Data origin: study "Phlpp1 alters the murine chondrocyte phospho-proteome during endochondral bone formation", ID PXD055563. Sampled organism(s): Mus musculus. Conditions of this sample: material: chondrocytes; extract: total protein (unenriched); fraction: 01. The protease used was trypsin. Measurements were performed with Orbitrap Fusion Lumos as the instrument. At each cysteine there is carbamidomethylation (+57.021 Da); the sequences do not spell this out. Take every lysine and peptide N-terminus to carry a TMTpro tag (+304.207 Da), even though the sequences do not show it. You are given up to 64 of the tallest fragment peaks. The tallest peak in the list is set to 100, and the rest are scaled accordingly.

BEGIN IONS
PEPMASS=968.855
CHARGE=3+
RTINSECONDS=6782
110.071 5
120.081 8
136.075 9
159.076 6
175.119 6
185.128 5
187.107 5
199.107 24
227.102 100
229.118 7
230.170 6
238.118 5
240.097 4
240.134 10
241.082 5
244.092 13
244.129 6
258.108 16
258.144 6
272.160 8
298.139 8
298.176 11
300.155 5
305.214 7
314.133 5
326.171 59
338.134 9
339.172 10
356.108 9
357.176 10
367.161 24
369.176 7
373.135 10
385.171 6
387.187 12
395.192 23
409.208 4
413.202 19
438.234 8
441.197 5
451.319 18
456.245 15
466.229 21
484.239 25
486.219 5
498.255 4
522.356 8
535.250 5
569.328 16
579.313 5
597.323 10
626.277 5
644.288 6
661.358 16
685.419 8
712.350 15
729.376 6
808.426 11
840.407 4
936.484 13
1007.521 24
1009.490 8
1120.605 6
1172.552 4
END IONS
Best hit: NNQFQALLQYADPVNAQYAK (confidence 90%)
Matched intensity: 17% | Bond coverage: 8 of 19 | Protein: Polypyrimidine tract-binding protein 3 (Ptbp3, Q8BHD7) | Species: Mus musculus | Measured neutral mass: 2903.543 Da | Order not shown by the fragments: N1-Q3, L8-Q17
Fragment annotation: 1007.521 b6, 451.319 y1, 661.358 b3, 936.484 b5, 808.426 b4, 136.075 immonium Y, 120.081 immonium F, 522.356 y2, 685.419 y3, 305.214 whole tag, 1120.605 b7